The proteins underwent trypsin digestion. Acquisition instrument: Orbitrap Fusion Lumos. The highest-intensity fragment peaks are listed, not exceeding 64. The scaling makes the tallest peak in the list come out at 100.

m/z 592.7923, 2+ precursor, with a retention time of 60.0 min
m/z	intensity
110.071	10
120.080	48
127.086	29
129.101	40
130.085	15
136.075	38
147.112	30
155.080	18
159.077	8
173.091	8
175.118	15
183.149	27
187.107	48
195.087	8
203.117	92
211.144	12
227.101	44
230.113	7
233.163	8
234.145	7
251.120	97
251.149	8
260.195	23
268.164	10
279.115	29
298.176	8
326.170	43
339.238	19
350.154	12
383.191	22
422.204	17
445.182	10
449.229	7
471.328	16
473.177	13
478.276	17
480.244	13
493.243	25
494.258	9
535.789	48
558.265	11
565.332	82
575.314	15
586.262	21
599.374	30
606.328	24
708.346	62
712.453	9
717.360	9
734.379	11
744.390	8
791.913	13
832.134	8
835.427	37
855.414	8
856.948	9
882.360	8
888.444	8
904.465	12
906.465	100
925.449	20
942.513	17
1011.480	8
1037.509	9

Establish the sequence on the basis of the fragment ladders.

With a charge of 2+, the precursor at m/z 592.7923 amounts to 1183.570 Da as a neutral molecule.

The y ladder begins at 19.018 (water plus a proton) and is read from the C-terminus:
y1 147.112: +128.094 = K
y? 422.204: +275.092 = a mass that would fit M(+15.99) + Q
y? 493.243: +71.039 = A
y? 606.328: +113.085 = L/I
y? 734.379: +128.051 = Q
y? 835.427: +101.048 = T
y? 906.465: +71.038 = A
y? 1037.509: +131.044 = M
From the final y ion to the whole peptide (MH+): 147.07 = F

b series (read from the N-terminus; start 1.007, a proton):
b2 279.115: +278.108 = a mass that would fit D + Y, or F + M
b3 350.154: +71.039 = A

Together the steps give FMATQLA<275.092>K, with each open stretch written as its mass. Each L may be isoleucine.

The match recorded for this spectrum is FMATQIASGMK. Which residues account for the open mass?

SGM weighs 275.094, for the gap of 275.092.
The peptide's calculated mass is 1183.573 Da.

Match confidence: very high, 99%
Annotated peaks:
m/z 120.080: imm(F)
m/z 129.101: y(1)-18
m/z 130.085: y(1)-17
m/z 147.112: y(1)
m/z 251.120: a(2)
m/z 279.115: b(2)
m/z 350.154: b(3)
m/z 422.204: y(4)
m/z 493.243: y(5)
m/z 606.328: y(6)
m/z 717.360: y(7)-17
m/z 734.379: y(7)
m/z 835.427: y(8)
m/z 888.444: y(9)-18
m/z 906.465: y(9)
m/z 1037.509: y(10)
Probably co-isolated: YDGHLPIEIK, charge 2, m/z 592.82; its peaks: y(2) 260.195, b(4) 473.177, b(5) 586.262, y(5) 599.374, y(6) 712.453